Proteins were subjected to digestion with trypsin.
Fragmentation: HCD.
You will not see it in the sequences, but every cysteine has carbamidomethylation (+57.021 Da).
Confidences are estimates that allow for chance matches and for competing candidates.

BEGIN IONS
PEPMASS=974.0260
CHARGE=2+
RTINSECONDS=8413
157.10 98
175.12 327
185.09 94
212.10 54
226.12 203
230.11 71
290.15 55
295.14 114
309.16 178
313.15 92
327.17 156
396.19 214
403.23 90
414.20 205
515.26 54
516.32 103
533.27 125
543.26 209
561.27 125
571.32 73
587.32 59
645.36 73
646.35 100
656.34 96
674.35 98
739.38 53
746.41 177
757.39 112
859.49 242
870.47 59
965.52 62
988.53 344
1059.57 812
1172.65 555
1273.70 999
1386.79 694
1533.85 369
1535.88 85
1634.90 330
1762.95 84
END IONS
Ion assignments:
ion	m/z
y1 +R	175.12
y2 +D	290.15
y3 +I	403.23
y4 +I	516.32
y5 +E	645.36
y6 +T	746.41
y7 +L	859.49
y8 +E	988.53
y9 +A	1059.57
y10 +L	1172.65
y11 +T	1273.70
y12 +L	1386.79
y13 +F	1533.85
y14 +T	1634.90
y15 +Q	1762.95
b2 +SP	185.09
b3 +Q	313.15
b4 +T	414.20
b5 +F	561.27
b6 +L	674.35
b3-H2O	295.14
b4-H2O	396.19
b5-H2O	543.26
b6-H2O	656.34
b7-H2O	757.39
b8-H2O	870.47
a2	157.10
a5	533.27
a6	646.35
QT-H2O internal	212.10
PQ internal	226.12
QT internal	230.11
PQT-H2O internal	309.16
PQT internal	327.17
PQTFL internal	587.32
Interpretation: SPQTFLTLAELTEIIDR (99%)
Elemental formula: C87H143N21O29
Monoisotopic mass: 1946.0361 Da
Error: +0.7 ppm
Bond coverage: 15 of 16
Measured neutral mass: 1946.037 Da
Order not shown by the fragments: S1-P2